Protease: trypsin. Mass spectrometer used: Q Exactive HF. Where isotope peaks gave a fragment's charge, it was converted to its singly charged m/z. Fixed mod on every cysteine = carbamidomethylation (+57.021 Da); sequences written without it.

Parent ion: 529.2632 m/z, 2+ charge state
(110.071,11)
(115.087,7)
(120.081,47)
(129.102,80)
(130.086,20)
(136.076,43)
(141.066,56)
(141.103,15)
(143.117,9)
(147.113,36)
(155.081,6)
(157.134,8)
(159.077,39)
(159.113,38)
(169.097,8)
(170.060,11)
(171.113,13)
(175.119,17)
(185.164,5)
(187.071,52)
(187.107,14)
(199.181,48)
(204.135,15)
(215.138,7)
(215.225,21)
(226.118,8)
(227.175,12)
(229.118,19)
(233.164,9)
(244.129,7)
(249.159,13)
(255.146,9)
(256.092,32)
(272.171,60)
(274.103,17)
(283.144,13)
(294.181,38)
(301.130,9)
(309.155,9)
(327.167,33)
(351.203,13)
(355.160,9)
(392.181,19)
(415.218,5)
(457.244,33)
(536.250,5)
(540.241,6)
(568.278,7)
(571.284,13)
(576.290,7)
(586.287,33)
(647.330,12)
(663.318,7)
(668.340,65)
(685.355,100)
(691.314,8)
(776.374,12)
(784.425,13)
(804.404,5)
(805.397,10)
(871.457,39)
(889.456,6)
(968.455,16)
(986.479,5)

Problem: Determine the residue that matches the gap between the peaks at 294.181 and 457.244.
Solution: A residue mass of 163.063, that of tyrosine (Y), matches the observed gap of 163.063.

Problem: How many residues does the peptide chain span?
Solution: 9 residues long.

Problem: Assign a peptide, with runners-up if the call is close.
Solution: ADSVVEYFK [99%]

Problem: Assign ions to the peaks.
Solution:
y1 +K: 147.113
y2 +F: 294.181
y3 +Y: 457.244
y4 +E: 586.287
y5 +V: 685.355
y6 +V: 784.425
y7 +S: 871.457
y8 +D: 986.479
b2 +AD: 187.071
b3 +S: 274.103
y1-H2O: 129.102
y1-NH3: 130.086
y4-H2O: 568.278
b3-H2O: 256.092
b4-H2O: 355.160
a2: 159.077
internal SV-CO: 159.113
internal SV-H2O: 169.097
internal SV: 187.107
internal VE: 229.118
internal VEY: 392.181
internal SVVE: 415.218
immonium F: 120.081
immonium Y: 136.076

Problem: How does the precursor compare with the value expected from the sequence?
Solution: The m/z should be 529.2637 in theory, so the error is -0.9 ppm.